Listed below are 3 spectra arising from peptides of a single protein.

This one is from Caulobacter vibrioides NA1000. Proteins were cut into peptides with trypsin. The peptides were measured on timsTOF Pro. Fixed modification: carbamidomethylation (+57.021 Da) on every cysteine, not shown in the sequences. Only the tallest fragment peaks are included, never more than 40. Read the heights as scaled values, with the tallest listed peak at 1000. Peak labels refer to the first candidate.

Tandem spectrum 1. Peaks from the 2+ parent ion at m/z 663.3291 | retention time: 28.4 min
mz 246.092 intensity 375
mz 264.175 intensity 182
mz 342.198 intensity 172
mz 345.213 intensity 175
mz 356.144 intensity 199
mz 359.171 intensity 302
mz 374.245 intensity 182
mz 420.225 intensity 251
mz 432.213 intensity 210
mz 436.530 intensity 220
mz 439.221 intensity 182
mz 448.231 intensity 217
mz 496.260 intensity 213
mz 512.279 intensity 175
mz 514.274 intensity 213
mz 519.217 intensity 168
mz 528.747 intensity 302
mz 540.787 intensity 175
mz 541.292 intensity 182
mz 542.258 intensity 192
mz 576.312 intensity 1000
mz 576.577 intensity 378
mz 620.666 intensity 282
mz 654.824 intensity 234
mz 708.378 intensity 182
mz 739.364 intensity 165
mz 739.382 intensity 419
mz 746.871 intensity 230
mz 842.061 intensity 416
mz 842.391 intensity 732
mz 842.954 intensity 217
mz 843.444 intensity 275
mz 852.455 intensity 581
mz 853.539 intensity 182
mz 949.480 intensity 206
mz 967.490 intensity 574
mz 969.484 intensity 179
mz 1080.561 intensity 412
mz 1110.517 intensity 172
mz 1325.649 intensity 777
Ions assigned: [(374.245, "y3 +RAK"), (576.312, "y5 +SD"), (739.382, "y6 +Y"), (852.455, "y7 +L"), (967.490, "y8 +D"), (1080.561, "y9 +I"), (540.787, "y9(2+)"), (246.092, "b2 +MN"), (359.171, "b3 +I"), (949.480, "y8-18"), (654.824, "precursor-17(2+)"), (1325.649, "precursor"), (541.292, "y9(2+) 13C")]
ID: MNIDLYSDRAK
Confidence: very strong
Next best: none

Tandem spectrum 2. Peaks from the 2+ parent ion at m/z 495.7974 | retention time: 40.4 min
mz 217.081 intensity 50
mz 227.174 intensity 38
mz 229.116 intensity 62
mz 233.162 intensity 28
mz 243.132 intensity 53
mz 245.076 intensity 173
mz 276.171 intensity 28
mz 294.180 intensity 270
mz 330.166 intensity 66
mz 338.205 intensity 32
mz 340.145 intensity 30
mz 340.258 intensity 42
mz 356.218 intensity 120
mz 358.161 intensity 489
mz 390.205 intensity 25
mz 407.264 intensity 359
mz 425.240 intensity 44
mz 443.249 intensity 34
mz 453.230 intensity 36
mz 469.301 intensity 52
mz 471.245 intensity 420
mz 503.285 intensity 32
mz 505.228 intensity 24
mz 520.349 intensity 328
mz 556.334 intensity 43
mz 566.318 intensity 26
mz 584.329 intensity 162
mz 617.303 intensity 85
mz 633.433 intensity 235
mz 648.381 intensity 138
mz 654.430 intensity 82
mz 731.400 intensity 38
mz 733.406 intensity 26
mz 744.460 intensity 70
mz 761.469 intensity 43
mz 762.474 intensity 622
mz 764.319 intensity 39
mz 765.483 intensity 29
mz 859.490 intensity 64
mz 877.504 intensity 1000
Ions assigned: [(294.180, "y2 +FK"), (407.264, "y3 +L"), (520.349, "y4 +I"), (633.433, "y5 +I"), (762.474, "y6 +E"), (877.504, "y7 +D"), (229.116, "b2 +ID"), (358.161, "b3 +E"), (471.245, "b4 +I"), (584.329, "b5 +I"), (276.171, "y2-18"), (744.460, "y6-18"), (859.490, "y7-18"), (453.230, "b4-18"), (566.318, "b5-18"), (330.166, "a3"), (443.249, "a4"), (556.334, "a5"), (217.081, "int DE-28"), (227.174, "int II"), (243.132, "int EI"), (245.076, "int DE"), (338.205, "int EII-18"), (340.258, "int IIL"), (356.218, "int EII"), (469.301, "int EIIL")]
ID: IDEIILFK
Confidence: very strong
Next best: none

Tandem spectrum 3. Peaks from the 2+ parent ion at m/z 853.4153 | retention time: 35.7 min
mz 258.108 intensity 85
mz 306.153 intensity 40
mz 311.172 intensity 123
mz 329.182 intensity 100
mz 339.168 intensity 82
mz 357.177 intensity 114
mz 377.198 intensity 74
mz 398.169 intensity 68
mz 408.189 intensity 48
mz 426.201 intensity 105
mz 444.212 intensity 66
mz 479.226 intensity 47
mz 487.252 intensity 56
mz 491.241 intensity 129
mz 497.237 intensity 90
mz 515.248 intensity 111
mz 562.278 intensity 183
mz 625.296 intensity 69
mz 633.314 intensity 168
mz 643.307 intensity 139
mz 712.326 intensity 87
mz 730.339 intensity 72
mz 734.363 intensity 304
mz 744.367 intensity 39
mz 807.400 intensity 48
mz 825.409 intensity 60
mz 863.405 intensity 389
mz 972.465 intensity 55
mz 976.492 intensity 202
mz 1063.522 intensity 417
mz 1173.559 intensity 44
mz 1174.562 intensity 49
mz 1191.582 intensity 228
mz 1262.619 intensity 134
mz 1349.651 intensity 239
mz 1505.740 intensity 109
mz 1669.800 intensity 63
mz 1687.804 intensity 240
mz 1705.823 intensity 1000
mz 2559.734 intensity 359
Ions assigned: [(377.198, "y3 +AMR"), (491.241, "y4 +N"), (562.278, "y5 +A"), (633.314, "y6 +A"), (734.363, "y7 +T"), (863.405, "y8 +E"), (976.492, "y9 +L"), (1063.522, "y10 +S"), (1191.582, "y11 +Q"), (1262.619, "y12 +A"), (1349.651, "y13 +S"), (1505.740, "y15 +GV"), (258.108, "b3 +EAG"), (357.177, "b4 +V"), (444.212, "b5 +S"), (515.248, "b6 +A"), (643.307, "b7 +Q"), (730.339, "b8 +S"), (972.465, "b10 +LE"), (1174.562, "y11-17"), (744.367, "y15-18(2+)"), (339.168, "b4-18"), (426.201, "b5-18"), (497.237, "b6-18"), (625.296, "b7-18"), (712.326, "b8-18"), (825.409, "b9-18"), (329.182, "a4"), (487.252, "a6"), (1705.823, "precursor")]
ID: EAGVSAQSLETAANAMR
Confidence: very strong
Next best: none

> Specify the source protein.
Chaperone protein ClpB (clpB, Q9A9T4).

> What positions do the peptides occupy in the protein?
MNIDLYSDRAK (1-11), EAGVSAQSLETAANAMR (128-144), IDEIILFK (755-762).

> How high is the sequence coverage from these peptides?
Coverage 4% (36/859 residues).